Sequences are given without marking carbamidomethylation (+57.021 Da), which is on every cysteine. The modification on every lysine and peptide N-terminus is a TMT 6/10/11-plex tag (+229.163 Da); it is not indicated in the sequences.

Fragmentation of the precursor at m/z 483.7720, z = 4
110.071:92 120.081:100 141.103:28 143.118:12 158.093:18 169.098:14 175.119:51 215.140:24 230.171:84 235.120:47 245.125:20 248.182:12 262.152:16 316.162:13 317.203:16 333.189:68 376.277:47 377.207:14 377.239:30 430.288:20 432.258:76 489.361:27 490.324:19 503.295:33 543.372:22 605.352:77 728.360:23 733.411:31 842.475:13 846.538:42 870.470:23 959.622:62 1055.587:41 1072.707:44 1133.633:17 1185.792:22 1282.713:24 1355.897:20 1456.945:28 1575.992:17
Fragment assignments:
376.277,y1 +K
377.207,b1 +M(+15.99)
110.071,imm. H
120.081,imm. F
230.171,intact tag
Candidates: {"M(+15.99)IAPEGSLVFHEK": 0.45}
Neutral mass: 1931.059 Da

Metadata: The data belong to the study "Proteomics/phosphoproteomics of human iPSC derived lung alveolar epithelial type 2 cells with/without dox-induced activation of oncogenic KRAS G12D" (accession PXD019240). Sample origin: Homo sapiens. Experimental condition: strain: iPSC line with NKX2-1 GFP and SFTPC tdTomato reporters; material: iPSC-derived alveolar epithelial type 2 cells; genotype: doxycycline-inducible KRAS G12D in AAVS1; extract: whole proteome; tmt mix: doxycycline vs vehicle. enzyme=trypsin. For these measurements the instrument was Q Exactive HF-X. Fragment peaks have been charge-reduced to 1+ wherever their charge could be determined.